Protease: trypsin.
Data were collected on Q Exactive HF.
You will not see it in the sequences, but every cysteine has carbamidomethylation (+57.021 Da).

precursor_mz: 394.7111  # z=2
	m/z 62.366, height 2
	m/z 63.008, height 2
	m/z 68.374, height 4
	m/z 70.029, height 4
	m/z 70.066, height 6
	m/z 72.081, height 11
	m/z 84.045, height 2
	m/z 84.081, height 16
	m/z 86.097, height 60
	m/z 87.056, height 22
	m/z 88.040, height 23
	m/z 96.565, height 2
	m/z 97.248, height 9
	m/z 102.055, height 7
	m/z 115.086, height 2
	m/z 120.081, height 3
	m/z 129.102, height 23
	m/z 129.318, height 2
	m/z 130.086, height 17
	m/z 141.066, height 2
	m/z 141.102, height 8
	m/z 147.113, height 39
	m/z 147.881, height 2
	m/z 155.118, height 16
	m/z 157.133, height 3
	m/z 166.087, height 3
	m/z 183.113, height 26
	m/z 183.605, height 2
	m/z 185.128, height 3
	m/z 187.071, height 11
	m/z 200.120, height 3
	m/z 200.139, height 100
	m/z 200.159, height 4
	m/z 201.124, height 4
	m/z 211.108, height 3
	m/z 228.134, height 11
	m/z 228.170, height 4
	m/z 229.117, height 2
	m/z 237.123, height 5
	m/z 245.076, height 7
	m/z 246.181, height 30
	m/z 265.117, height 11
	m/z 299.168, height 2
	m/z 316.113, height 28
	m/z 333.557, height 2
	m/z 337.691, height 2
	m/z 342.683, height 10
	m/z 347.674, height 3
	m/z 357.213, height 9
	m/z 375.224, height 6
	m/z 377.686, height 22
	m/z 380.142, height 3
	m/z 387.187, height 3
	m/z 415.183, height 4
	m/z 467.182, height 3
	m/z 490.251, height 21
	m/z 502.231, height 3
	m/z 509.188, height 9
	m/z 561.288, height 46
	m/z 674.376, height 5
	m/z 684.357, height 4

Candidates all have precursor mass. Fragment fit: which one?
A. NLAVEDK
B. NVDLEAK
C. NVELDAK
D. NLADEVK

D (NLADEVK).

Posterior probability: 0.99
Marked peaks:
V immonium 72.081
E-18 immonium 84.045
K-17 immonium 84.081
L/I immonium 86.097
a1 87.056
D immonium 88.040
E immonium 102.055
y1-18 129.102
y1-17 130.086
y1 147.113
internal-LA-28 157.133
internal-LA 185.128
internal-AD 187.071
a2 200.139
internal-EV-28 201.124
b2-17 211.108
b2 228.134
y2-18 228.170
internal-EV 229.117
internal-DE 245.076
y2 246.181
b3 299.168
internal-ADE 316.113
y6^2+ 337.691
y3-18 357.213
y3 375.224
internal-ADEV 415.183
y4 490.251
y5 561.288
y6 674.376